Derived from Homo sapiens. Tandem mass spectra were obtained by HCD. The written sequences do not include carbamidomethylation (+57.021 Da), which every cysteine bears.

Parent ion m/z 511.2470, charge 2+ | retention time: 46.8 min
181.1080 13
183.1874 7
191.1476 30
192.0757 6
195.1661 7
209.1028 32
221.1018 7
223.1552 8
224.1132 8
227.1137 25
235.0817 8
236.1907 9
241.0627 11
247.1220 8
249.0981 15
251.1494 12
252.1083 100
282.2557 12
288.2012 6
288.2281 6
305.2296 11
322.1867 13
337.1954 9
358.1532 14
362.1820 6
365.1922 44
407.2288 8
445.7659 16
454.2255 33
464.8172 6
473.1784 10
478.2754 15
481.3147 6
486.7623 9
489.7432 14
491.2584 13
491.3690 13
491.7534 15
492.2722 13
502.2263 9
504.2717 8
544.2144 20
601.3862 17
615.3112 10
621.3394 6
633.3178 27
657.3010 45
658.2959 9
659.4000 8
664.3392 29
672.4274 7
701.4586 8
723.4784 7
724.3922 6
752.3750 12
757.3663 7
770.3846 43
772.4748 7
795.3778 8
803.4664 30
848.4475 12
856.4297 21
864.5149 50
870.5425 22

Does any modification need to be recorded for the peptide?
Yes; carbamylation on the N-terminus.

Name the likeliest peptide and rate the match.
[Carbamyl]-AHLLADMAH
Assignment confidence: secure, 99%
Competing matches: none found

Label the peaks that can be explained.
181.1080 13 unknown
183.1874 7 unknown
191.1476 30 unknown
192.0757 6 unknown
195.1661 7 unknown
209.1028 32 y2-H2O
221.1018 7 unknown
223.1552 8 internal HL-CO
224.1132 8 a2
227.1137 25 y2
235.0817 8 unknown
236.1907 9 unknown
241.0627 11 unknown
247.1220 8 unknown
249.0981 15 unknown
251.1494 12 internal HL
252.1083 100 b2
282.2557 12 unknown
288.2012 6 unknown
288.2281 6 unknown
305.2296 11 unknown
322.1867 13 unknown
337.1954 9 a3
358.1532 14 y3
362.1820 6 unknown
365.1922 44 b3
407.2288 8 unknown
445.7659 16 unknown
454.2255 33 y8++
464.8172 6 unknown
473.1784 10 y4
478.2754 15 b4
481.3147 6 unknown
486.7623 9 unknown
489.7432 14 unknown
491.2584 13 unknown
491.3690 13 unknown
491.7534 15 unknown
492.2722 13 unknown
502.2263 9 unknown
504.2717 8 unknown
544.2144 20 y5
601.3862 17 unknown
615.3112 10 unknown
621.3394 6 unknown
633.3178 27 unknown
657.3010 45 y6
658.2959 9 unknown
659.4000 8 unknown
664.3392 29 b6
672.4274 7 unknown
701.4586 8 unknown
723.4784 7 unknown
724.3922 6 unknown
752.3750 12 y7-H2O
757.3663 7 unknown
770.3846 43 y7
772.4748 7 unknown
795.3778 8 b7
803.4664 30 unknown
848.4475 12 unknown
856.4297 21 unknown
864.5149 50 unknown
870.5425 22 unknown

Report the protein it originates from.
Serine hydroxymethyltransferase, mitochondrial (SHMT2, P34897), residues 246 to 254.

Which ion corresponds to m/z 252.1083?
The ion at m/z 252.1083 is b2, corresponding to the first 2 residues (AH), charge 1+.

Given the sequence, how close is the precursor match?
Theoretical m/z = 511.2478, thus error = -1.6 ppm.

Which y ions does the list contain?
y2, y3, y4, y5, y6, y7 and y8.